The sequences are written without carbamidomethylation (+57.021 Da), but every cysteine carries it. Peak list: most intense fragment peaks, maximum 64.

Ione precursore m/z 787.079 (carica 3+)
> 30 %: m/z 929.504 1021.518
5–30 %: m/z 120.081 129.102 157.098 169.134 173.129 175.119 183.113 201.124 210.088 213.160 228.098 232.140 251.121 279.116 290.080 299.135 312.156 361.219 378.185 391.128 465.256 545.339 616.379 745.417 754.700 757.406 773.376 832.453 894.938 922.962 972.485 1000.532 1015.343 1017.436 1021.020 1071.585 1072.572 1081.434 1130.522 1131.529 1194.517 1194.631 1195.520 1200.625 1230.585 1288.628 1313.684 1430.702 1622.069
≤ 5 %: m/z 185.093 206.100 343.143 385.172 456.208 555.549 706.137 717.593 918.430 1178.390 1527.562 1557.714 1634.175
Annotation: 175.119 (y1), 361.219 (y3), 545.339 (y5), 616.379 (y6), 745.417 (y7), 832.453 (y8), 929.504 (y9), 465.256 (y9++), 1000.532 (y10), 1071.585 (y11), 1200.625 (y12), 1313.684 (y13), 201.124 (b2), 918.430 (b8), 1288.628 (b11), 1430.702 (b13), 183.113 (b2-H2O), 312.156 (b3-H2O), 173.129 (a2), 157.098 (int PS-CO), 185.093 (int PS), 213.160 (int LV), 290.080 (int EC), 385.172 (int APSE), 391.128 (int TEC), 456.208 (int PSEAA)
Call: VTECLSLDKLEAAPSEAALVSR
Est. probability: 99%
Mods: only the fixed ones
Formula: C100H171N27O36S
Matched intensity: 51%
Cleavages seen: 13 of 21
Species: Homo sapiens

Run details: Species sampled: Homo sapiens. Sample conditions: clinical group: histologically normal; time: adult; material: retina; extract: basic reversed-phase peptide fractionation; method: basic reversed-phase fractionation, LTQ Orbitrap Elite; fraction: 12. For digestion, trypsin was used. Fragmentation type: HCD.